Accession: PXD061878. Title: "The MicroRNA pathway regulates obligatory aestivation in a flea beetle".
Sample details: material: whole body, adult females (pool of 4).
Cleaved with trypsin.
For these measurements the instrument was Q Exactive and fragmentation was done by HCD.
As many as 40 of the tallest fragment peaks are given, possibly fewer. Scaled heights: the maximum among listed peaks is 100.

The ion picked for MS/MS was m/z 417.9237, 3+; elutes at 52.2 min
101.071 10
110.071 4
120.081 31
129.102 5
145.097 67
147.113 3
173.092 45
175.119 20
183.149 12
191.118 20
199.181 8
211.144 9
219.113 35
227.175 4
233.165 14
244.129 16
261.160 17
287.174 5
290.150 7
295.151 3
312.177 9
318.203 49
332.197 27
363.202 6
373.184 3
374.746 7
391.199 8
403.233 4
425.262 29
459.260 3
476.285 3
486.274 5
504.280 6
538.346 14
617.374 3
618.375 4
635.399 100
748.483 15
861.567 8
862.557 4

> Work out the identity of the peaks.
635.399 → y5
145.097 → a2
318.203 → y5(2+)
173.092 → b2
219.113 → internal-AF
120.081 → imm F
425.262 → y3
332.197 → internal-AFL
191.118 → internal-AF-CO
175.119 → y1
261.160 → internal-FL
244.129 → b3
748.483 → y6
538.346 → y4
233.165 → internal-FL-CO
183.149 → internal-LP-CO
312.177 → y2
211.144 → internal-LP
199.181 → internal-LL-CO
861.567 → y7
391.199 → b4
290.150 → internal-AAF
374.746 → y6(2+)
363.202 → a4
504.280 → b5
486.274 → b5-H2O
227.175 → internal-LL
618.375 → y5-NH3
403.233 → internal-AAFL
110.071 → imm H
295.151 → y2-NH3
476.285 → a5
373.184 → b4-H2O

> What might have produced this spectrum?
* TAAFLLPIIHR (prob. 99%)

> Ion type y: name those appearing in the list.
y1, y2, y3, y4, y5, y6 and y7.

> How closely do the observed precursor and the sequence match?
The expected m/z is 417.9239, making the error -0.5 ppm.